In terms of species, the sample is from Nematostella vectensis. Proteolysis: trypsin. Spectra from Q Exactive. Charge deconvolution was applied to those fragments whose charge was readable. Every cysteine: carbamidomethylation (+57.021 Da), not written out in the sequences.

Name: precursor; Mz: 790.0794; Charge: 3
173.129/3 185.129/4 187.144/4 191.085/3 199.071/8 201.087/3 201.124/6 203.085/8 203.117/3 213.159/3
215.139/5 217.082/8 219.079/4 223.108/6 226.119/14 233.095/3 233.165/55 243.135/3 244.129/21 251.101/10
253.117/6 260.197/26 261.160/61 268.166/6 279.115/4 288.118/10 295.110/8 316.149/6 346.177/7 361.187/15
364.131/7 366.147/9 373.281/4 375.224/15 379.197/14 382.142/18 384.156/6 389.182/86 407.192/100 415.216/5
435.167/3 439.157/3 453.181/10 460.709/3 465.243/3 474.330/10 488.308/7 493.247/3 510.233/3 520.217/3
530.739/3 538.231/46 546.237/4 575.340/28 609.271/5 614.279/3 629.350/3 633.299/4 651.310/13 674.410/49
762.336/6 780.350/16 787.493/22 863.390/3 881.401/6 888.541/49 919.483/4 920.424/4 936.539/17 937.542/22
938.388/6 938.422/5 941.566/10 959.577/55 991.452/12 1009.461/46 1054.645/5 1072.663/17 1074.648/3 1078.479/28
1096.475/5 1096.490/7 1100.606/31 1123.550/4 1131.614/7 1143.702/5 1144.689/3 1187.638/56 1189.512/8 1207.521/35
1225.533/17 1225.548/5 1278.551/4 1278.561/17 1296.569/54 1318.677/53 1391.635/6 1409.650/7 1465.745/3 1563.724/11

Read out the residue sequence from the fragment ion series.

Precursor m/z 790.0794, charge 3+, neutral mass 2367.216 Da.

y ladder (C-terminus first), start = water + proton (19.018):
y2 260.197: +241.179 = a gap that could be K + L/I
y3 375.224: +115.027 = D
y4 488.308: +113.084 = L/I
y5 575.340: +87.032 = S
y6 674.410: +99.070 = V
y7 787.493: +113.083 = L/I
y8 888.541: +101.048 = T
y9 959.577: +71.036 = A
y10 1072.663: +113.086 = L/I
y11 1143.702: +71.039 = A
Subtract the last y ion from the whole peptide (MH+): 1224.52 = a gap that this step does not resolve

b ions read from the N-terminal end; the starting point is a proton (1.007):
b(n) 439.157: +438.150 = a gap that this step does not resolve
b(n) 538.231: +99.074 = V
b(n) 651.310: +113.079 = L/I
b(n) 780.350: +129.040 = E
b(n) 881.401: +101.051 = T
b(n) 938.422: +57.021 = G
b(n) 1009.461: +71.039 = A
b(n) 1096.490: +87.029 = S
b(n) 1225.533: +129.043 = E
b(n) 1296.569: +71.036 = A
b(n) 1409.650: +113.081 = L/I

From these steps alone: {438.150}VLETGASEALATLVSLD{241.179}. L stands for leucine or isoleucine, which have the same mass.

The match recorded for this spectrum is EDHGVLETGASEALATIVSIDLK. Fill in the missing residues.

438.150 Da is EDHG, whose residues add up to 438.150.
241.179 Da is LK, whose residues add up to 241.179.
Calculated mass 2367.217 Da; observed 2367.216 Da.

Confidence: 99%
Ion assignments: {"959.577": "y9", "1296.569": "b13", "888.541": "y8", "674.410": "y6", "538.231": "b5", "1009.461": "b10", "1207.521": "b12-H2O", "1078.479": "b11-H2O", "575.340": "y5", "260.197": "y2", "787.493": "y7", "1072.663": "y10", "1278.561": "b13-H2O", "1225.533": "b12", "780.350": "b7", "375.224": "y3", "651.310": "b6", "991.452": "b10-H2O", "1563.724": "b16-H2O", "288.118": "internal ETG", "941.566": "y9-H2O", "217.082": "a2", "1409.650": "b14", "1096.490": "b11", "488.308": "y4", "881.401": "b8", "201.124": "internal SI", "1391.635": "b14-H2O", "316.149": "internal SID", "762.336": "b7-H2O", "938.422": "b9", "215.139": "internal TI", "1143.702": "y11", "1054.645": "y10-H2O", "415.216": "internal VSID", "187.144": "internal TI-CO", "185.129": "internal AL", "633.299": "b6-H2O", "439.157": "b4", "863.390": "b8-H2O", "520.217": "b5-H2O", "460.709": "b9-H2O++", "173.129": "internal SI-CO", "510.233": "a5", "201.087": "internal EA", "213.159": "internal VL", "243.135": "internal LE"}